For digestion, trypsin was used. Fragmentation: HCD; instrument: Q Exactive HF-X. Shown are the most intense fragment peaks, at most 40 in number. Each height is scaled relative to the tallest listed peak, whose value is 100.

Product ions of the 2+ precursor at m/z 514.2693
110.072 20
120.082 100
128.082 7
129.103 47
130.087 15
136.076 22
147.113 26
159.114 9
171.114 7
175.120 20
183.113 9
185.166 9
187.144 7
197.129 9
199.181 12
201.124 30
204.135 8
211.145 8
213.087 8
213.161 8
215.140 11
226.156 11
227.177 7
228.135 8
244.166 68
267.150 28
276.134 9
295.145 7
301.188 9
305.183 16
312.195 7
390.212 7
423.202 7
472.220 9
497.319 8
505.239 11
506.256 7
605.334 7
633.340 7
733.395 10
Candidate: FFQVFDPK, 99%
PTMs: none | Elemental formula: C52H70N10O12 | Theoretical neutral mass: 1026.5175 Da | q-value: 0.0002
What each peak is:
147.113  y1
244.166  y2
506.256  y4
605.334  y5
733.395  y6
295.145  b2
423.202  b3
129.103  y1-H2O
130.087  y1-NH3
226.156  y2-H2O
505.239  b4-NH3
267.150  a2
213.087  internal DP
228.135  internal QV
276.134  internal FQ
120.082  imm F